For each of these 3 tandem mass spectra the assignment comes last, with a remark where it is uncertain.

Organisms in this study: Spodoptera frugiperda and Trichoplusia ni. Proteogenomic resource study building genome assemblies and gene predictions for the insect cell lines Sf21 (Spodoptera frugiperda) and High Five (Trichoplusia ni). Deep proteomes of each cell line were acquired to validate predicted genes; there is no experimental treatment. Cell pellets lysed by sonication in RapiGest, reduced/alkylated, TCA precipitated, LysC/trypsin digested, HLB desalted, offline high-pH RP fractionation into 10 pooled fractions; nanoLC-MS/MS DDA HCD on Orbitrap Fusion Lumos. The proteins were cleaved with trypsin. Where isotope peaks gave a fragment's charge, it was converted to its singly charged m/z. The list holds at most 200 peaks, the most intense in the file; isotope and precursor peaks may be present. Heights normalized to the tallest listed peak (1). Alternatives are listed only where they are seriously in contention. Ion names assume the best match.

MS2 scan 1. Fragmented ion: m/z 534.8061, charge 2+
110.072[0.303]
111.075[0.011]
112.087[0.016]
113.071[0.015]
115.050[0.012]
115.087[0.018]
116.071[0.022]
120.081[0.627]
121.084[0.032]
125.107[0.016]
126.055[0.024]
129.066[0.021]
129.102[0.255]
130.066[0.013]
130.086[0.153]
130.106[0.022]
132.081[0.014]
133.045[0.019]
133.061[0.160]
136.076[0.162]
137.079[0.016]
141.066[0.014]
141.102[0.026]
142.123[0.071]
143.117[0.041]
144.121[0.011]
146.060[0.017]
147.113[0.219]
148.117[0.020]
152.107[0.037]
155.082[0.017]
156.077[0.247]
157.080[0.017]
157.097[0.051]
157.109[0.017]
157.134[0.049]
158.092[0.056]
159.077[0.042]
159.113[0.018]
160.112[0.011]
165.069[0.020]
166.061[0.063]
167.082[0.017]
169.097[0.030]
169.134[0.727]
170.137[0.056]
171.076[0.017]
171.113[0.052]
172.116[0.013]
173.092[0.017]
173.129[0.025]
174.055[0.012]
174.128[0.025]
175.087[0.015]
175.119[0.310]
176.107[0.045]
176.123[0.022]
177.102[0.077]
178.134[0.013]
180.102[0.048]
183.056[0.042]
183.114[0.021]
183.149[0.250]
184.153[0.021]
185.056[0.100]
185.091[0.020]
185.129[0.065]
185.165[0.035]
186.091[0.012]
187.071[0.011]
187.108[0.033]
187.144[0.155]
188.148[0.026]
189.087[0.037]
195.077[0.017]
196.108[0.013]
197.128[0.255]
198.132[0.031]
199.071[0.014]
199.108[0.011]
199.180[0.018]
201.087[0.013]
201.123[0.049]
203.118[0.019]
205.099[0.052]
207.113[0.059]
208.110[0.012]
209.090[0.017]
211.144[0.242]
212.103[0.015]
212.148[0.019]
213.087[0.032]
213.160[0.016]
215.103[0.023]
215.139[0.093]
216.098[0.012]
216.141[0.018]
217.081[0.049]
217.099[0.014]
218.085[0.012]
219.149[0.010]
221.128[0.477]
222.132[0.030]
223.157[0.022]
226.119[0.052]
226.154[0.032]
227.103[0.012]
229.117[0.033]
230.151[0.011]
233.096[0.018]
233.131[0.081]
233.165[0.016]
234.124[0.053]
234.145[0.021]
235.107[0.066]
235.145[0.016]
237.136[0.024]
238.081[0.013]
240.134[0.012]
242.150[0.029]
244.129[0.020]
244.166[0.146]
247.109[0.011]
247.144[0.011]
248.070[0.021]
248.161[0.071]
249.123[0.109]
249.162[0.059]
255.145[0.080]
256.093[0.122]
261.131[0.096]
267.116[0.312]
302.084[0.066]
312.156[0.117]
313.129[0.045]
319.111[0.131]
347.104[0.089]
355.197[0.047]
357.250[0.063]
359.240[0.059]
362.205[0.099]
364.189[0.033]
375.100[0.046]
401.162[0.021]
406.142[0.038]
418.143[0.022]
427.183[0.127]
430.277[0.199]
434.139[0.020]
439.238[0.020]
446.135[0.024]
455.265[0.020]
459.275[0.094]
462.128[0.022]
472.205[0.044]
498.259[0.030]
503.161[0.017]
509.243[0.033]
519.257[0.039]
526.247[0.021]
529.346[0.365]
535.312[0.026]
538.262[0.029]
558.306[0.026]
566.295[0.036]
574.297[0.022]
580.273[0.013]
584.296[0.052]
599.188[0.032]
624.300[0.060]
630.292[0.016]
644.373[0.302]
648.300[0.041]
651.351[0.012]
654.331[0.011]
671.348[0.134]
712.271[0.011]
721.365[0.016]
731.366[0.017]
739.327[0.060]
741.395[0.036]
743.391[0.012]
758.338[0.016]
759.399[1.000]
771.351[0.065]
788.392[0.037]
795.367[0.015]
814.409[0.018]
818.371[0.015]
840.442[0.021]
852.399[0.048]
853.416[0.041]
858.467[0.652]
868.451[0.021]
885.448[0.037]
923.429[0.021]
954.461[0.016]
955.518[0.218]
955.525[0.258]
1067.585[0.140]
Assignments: 112.087 (imm(R-NH3)); 157.109 (y1-H2O); 158.092 (y1-NH3); 175.119 (y1); 176.123 (y1 13C); 183.149 (a2); 184.153 (a2 13C); 211.144 (b2); 212.148 (b2 13C); 242.150 (int VAA); 312.156 (int PVD); 359.240 (y3); 427.183 (int PVDD); 430.277 (y4); 526.247 (int PVDDV); 529.346 (y5); 644.373 (y6); 741.395 (y7-H2O); 759.399 (y7); 858.467 (y8); 955.518 (y9)
Proposed sequence: LPVDDVAALR - 0.99
Mods: none; Mass error: +0.1 ppm; Precursor neutral mass: 1067.598 Da; Residues whose order the peaks leave open: A8-L9

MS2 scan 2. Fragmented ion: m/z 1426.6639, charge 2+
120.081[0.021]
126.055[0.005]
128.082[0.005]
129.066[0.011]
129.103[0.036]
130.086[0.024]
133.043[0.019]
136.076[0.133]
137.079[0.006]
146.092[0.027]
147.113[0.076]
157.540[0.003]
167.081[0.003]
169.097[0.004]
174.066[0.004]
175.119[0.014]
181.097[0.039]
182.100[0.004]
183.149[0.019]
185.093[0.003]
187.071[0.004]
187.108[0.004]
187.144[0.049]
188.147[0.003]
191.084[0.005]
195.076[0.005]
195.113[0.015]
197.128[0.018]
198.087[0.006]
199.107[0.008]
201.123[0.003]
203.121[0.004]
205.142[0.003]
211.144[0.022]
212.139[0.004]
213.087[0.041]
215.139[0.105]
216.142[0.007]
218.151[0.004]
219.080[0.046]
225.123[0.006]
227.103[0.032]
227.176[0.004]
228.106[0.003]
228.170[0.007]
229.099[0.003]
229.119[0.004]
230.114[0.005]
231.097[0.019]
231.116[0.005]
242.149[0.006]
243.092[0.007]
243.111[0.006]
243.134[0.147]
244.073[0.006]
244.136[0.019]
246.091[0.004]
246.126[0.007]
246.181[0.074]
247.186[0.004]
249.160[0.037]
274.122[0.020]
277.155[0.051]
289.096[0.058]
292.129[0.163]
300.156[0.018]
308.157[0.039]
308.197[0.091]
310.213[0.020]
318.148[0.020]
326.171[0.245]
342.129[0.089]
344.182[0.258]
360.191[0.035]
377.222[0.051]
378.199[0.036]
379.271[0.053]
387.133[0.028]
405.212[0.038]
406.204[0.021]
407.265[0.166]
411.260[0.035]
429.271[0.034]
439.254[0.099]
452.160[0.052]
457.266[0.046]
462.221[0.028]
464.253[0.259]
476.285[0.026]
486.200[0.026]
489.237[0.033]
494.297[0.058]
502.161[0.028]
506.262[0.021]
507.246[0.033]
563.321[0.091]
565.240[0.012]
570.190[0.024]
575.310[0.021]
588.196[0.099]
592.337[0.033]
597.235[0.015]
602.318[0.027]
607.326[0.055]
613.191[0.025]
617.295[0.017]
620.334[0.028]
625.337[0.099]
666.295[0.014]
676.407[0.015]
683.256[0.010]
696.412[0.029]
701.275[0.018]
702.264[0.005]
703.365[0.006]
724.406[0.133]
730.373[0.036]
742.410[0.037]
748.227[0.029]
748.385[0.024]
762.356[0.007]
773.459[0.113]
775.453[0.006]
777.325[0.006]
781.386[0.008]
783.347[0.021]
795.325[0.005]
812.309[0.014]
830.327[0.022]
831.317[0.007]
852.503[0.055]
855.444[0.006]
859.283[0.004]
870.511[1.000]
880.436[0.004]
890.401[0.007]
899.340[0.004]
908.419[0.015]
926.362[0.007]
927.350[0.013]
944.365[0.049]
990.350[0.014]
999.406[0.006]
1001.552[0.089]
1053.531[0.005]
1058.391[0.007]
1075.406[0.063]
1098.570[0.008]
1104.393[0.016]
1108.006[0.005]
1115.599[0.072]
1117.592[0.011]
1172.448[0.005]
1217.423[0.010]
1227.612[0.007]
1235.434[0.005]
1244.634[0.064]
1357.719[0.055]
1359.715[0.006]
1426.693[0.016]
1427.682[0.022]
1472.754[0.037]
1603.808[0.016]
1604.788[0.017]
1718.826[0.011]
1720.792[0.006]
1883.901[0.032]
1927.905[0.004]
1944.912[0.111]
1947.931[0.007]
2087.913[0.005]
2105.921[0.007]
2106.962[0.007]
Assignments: 129.103 (y1-H2O); 130.086 (y1-NH3); 133.043 (imm(C(cam))); 136.076 (imm(Y)); 137.079 (imm(Y) 13C); 147.113 (y1); 169.097 (int VS-H2O); 183.149 (int PL-CO); 187.108 (int VS); 191.084 (int SM-CO); 195.113 (int PP); 199.107 (int PE-CO); 201.123 (int DL-CO); 203.121 (int MV-CO); 211.144 (int PL); 213.087 (int ET-H2O); 215.139 (a2); 216.142 (a2 13C); 219.080 (int SM); 225.123 (b2-H2O); 227.103 (int PE); 228.106 (int PE 13C); 228.170 (y2-H2O); 229.099 (int MP); 229.119 (int DL); 231.097 (int ET); 231.116 (int MV); 243.134 (b2); 244.136 (b2 13C); 246.091 (int NM); 246.181 (y2); 247.186 (y2 13C); 249.160 (int LY-CO); 277.155 (int LY); 289.096 (int QC(+57.02)); 292.129 (int YQ); 308.197 (int PPL); 310.213 (int PLV); 318.148 (int VSM); 326.171 (b3-H2O); 342.129 (int PED); 344.182 (b3); 360.191 (y3-NH3); 377.222 (y3); 387.133 (int C(+57.02)PE); 405.212 (int LYQ); 407.265 (int PPLV); 429.271 (a4); 439.254 (b4-H2O); 452.160 (int YQC(+57.02)); 457.266 (b4); 464.253 (y4); 494.297 (int PPLVS); 502.161 (int C(+57.02)PED); 506.262 (int TLYQ); 507.246 (int ETLY); 563.321 (y5); 565.240 (int LYQC(+57.02)); 588.196 (int PEDMD); 592.337 (a5); 602.318 (b5-H2O); 620.334 (b5); 625.337 (int PPLVSM); 676.407 (y6); 730.373 (b6-H2O); 748.385 (b6); 773.459 (y7); 852.503 (y8-H2O); 870.511 (y8); 890.401 (b7-H2O); 908.419 (b7); 1001.552 (y9); 1098.570 (y10-NH3); 1108.006 (y19-H2O^2); 1115.599 (y10); 1227.612 (y11-NH3); 1244.634 (y11); 1357.719 (y12); 1472.754 (y13); 1718.826 (y15); 1944.912 (y17); 2087.913 (y18-NH3)
Proposed sequence: LETLYQC(+57.02)PEDMDLENMPPLVSMVK - 0.99
Mods: carbamidomethylation on C7; Mass error: -0.7 ppm; Precursor neutral mass: 2851.313 Da; Residues whose order the peaks leave open: L1-E2, P8-E9, D10-M11

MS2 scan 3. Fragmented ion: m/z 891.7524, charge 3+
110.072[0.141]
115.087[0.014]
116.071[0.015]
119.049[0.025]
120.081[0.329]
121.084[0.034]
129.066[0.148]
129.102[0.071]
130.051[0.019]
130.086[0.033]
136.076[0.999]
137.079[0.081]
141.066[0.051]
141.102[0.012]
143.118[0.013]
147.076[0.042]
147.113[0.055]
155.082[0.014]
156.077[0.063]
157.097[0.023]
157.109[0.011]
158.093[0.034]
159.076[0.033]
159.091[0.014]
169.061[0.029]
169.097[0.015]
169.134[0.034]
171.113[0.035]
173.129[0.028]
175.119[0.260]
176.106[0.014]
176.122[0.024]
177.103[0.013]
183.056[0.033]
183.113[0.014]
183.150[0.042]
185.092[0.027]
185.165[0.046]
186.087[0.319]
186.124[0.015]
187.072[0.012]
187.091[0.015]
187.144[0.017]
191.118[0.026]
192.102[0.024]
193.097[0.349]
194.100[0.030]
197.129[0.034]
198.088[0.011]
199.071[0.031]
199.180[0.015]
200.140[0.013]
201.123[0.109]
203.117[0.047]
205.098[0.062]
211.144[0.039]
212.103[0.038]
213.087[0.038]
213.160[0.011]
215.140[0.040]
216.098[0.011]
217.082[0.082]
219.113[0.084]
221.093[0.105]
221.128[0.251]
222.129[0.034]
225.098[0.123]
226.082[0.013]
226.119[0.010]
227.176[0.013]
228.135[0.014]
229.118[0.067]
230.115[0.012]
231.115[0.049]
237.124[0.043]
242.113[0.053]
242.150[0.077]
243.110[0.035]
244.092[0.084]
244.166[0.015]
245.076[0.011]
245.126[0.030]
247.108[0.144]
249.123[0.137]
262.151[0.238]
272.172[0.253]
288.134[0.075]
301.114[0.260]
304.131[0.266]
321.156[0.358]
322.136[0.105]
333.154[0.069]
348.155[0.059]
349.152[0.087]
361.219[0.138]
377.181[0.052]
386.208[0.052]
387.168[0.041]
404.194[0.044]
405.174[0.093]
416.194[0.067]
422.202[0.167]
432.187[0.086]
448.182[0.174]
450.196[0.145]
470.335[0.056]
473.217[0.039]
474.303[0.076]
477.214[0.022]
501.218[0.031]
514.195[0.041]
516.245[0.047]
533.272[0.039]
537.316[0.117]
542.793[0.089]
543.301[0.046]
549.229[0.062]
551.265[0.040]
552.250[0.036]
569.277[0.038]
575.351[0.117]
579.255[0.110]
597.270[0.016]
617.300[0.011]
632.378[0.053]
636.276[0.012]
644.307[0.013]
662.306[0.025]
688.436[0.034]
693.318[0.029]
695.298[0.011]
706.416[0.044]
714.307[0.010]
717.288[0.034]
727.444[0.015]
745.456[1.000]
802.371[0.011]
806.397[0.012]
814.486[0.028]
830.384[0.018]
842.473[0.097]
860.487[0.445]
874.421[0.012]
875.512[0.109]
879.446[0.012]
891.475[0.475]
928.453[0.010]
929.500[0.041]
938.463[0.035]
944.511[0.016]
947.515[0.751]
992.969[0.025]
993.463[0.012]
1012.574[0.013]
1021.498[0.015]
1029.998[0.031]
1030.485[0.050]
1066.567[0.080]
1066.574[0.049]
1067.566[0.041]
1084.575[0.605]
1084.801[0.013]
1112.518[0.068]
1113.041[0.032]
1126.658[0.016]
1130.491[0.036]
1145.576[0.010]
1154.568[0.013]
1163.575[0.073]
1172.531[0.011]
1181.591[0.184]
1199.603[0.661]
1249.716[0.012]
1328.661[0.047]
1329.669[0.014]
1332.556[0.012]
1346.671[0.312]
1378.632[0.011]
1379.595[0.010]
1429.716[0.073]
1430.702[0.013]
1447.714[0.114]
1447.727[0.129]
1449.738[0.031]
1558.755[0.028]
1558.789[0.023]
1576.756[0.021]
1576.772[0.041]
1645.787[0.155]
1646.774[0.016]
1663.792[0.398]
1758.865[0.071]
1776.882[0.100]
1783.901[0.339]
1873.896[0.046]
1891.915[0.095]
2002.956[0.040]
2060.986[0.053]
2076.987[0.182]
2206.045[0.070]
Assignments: no assignments
Proposed sequence: none found
Precursor neutral mass: 2672.235 Da